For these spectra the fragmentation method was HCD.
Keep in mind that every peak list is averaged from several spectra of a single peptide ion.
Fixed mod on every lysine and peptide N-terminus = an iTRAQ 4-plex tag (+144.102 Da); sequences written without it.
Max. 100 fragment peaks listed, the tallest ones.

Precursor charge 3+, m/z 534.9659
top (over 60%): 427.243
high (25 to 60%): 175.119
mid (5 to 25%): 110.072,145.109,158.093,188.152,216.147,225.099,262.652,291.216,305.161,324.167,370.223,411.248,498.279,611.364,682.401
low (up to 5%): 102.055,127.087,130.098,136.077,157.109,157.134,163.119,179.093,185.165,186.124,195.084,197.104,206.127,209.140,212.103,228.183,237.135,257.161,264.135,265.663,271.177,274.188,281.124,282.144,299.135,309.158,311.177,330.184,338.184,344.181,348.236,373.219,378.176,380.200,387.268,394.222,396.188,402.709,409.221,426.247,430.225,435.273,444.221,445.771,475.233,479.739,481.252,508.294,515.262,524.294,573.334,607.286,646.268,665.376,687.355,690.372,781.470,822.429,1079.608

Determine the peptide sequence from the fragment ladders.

The precursor is at m/z 534.9659, its charge is 3+, and its neutral mass is 1601.876 Da.

The y series goes from the C-terminus, and its starting value is water plus a proton (19.018):
y1 175.119: +156.101 = R
y2 274.188: +99.069 = V
y3 411.248: +137.060 = H
y4 498.279: +87.031 = S
y5 611.364: +113.085 = L/I
y6 682.401: +71.037 = A
y7 781.470: +99.069 = V
y 1079.608: +298.138 = a stretch of undetermined residues
Subtracting the last y ion from MH+: 523.28 = a stretch of undetermined residues

The b series is read from the N-terminus and starts from a proton (1.007):
b1 216.147: +215.140 = A with the terminal +144.10
b3 370.223: +154.076 = tentatively G + P, order unknown
b4 427.243: +57.020 = G
b5 524.294: +97.051 = P
b 822.429: +298.135 = a stretch of undetermined residues

Reading, N- to C-terminus: A{154.076}GP{298.135}VALSHVR (unresolved stretches are given as masses). Leu and Ile weigh the same, so both are written L.

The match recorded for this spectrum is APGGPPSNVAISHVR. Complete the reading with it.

The gap of 154.076 is PG, calculated 154.074.
The gap of 298.135 is PSN, calculated 298.128.
The whole peptide comes to 1601.876 Da, against 1601.876 measured.

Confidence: 99%
Peaks accounted for:
175.119	y1
274.188	y2
411.248	y3
206.127	y3²⁺
498.279	y4
611.364	y5
682.401	y6
781.470	y7
1079.608	y10
216.147	b1
370.223	b3
427.243	b4
524.294	b5
822.429	b8
157.109	y1-H2O
158.093	y1-NH3
257.161	y2-NH3
394.222	y3-NH3
481.252	y4-NH3
690.372	b7-H2O
188.152	a1
197.104	internal SH-CO
209.140	internal HV-CO
212.103	internal PGG
225.099	internal SH
237.135	internal HV
264.135	internal PPS-H2O
281.124	internal PSN-H2O
282.144	internal PPS
299.135	internal PSN
309.158	internal PGGP
324.167	internal SHV
338.184	internal ISH
396.188	internal PPSN
409.221	internal AISH
110.072	immonium H
145.109	cleaved tag